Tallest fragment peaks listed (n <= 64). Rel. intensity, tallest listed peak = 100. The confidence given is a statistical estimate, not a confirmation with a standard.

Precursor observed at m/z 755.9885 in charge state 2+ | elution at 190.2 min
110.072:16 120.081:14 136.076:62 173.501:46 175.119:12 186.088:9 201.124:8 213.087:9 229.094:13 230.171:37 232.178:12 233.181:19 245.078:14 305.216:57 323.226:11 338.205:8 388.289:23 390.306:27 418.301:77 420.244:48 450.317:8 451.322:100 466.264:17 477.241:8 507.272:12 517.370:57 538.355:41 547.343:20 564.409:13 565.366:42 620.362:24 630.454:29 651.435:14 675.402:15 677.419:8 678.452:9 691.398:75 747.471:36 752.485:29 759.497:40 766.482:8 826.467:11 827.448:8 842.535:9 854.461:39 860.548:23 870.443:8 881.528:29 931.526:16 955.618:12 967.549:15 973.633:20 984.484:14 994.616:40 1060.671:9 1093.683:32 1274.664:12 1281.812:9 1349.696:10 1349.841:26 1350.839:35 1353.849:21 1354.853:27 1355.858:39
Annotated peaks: {"internal LS": 201.124, "tag ion": 305.216, "a1": 390.306, "b1": 418.301, "y1": 451.322, "b2": 517.370, "y2": 538.355, "y7^2+": 547.343, "b3": 630.454, "y3": 651.435, "y4": 752.485, "b4": 759.497, "b5-H2O": 842.535, "b5": 860.548, "y5": 881.528, "b6-H2O": 955.618, "b6": 973.633, "y6": 994.616, "b7": 1060.671, "y7": 1093.683}
Top hit: [TMTpro]-LVLETLSK[TMTpro] 0.99
Modifications: a TMTpro tag on the N-terminus and a TMTpro tag on K8 | Chemical formula: C57[13C]14H125N11[15N]4O19 | Monoisotopic mass: 1509.9627 Da | Error: -0.2 ppm | Matched intensity: 42% | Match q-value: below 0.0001 | From protein: AT-rich interactive domain-containing protein 1A (Arid1a, A2BH40) | Observed mass: 1509.962 Da

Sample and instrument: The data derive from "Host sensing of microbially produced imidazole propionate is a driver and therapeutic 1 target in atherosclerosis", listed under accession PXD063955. This sample is of Mus musculus origin. The protein sample was treated with trypsin for digestion. The instrument was Orbitrap Fusion, and the fragmentation method was HCD.